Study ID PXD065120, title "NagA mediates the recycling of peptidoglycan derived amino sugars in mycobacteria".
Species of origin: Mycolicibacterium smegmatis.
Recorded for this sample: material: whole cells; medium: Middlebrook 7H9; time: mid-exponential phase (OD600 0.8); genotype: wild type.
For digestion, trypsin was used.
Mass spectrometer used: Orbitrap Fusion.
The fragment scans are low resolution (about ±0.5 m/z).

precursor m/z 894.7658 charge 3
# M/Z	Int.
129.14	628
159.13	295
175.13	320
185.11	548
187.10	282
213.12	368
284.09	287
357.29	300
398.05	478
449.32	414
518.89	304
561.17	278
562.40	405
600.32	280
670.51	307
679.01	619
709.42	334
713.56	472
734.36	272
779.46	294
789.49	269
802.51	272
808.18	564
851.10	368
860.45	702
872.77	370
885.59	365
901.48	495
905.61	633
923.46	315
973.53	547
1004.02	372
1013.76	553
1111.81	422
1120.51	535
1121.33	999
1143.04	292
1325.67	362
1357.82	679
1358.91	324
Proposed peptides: {"MEHYDLAIIGTGSGNSIVDDRYAGK": "90%"}
PTMs: none
Formula: C115H180N32O40S
Mass error: +0.0 ppm
Matched intensity: 36%
Protein match: Pyridine nucleotide-disulfide oxidoreductase dimerization region (gorA, I7G0D4)
Species: Mycolicibacterium smegmatis
Measured neutral mass: 2681.276 Da
Order not fixed by the main ion series: M1-E2, I9-N15, V18-D19, D20-K25
Fragment annotation: 709.42 = y(6); 923.46 = y(8); 518.89 = y(9)++; 562.40 = y(10)++; 1004.02 = y(20)++; 1143.04 = y(22)++; 808.18 = y(23)+++; 398.05 = b(3); 561.17 = b(4); 789.49 = b(6); 860.45 = b(7); 973.53 = b(8); 129.14 = y(1)-H2O; 187.10 = y(2)-NH3; 802.51 = y(23)-H2O+++ or y(23)-NH3+++